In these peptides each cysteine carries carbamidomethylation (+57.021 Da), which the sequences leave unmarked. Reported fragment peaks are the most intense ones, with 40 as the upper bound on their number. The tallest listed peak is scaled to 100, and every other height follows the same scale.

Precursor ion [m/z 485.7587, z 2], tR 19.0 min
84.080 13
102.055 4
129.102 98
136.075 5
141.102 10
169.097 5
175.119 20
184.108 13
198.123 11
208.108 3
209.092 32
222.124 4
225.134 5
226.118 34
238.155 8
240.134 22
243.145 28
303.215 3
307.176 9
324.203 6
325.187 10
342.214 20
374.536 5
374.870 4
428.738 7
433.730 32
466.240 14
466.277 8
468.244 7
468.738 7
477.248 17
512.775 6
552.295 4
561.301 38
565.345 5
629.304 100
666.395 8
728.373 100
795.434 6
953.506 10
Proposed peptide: NKVYYQR (prob. 99%)
Modifications: none; Error: -0.4 ppm; Intensity explained: 51%; Backbone bonds with an ion: 5 of 6; Measured neutral mass: 969.503 Da; Order not fixed by the main ion series: Y5-Q6
Peak annotations: 629.30 -> y4, 728.37 -> y5, 226.12 -> b2-NH3, 243.15 -> b2, 342.21 -> b3, 175.12 -> y1, 477.25 -> prec-NH3++, 466.24 -> y3, 84.08 -> Imm-K-NH3, 325.19 -> b3-NH3, 428.74 -> y6++, 324.20 -> b3-H2O, 136.08 -> Imm-Y, 225.13 -> b2-H2O

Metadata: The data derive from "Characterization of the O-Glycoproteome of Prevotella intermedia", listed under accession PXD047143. Source species: Prevotella intermedia ATCC 25611 = DSM 20706. Recorded for this sample: strain: ATCC 25611. Proteolysis was carried out with trypsin. These spectra were measured on Orbitrap Fusion Lumos.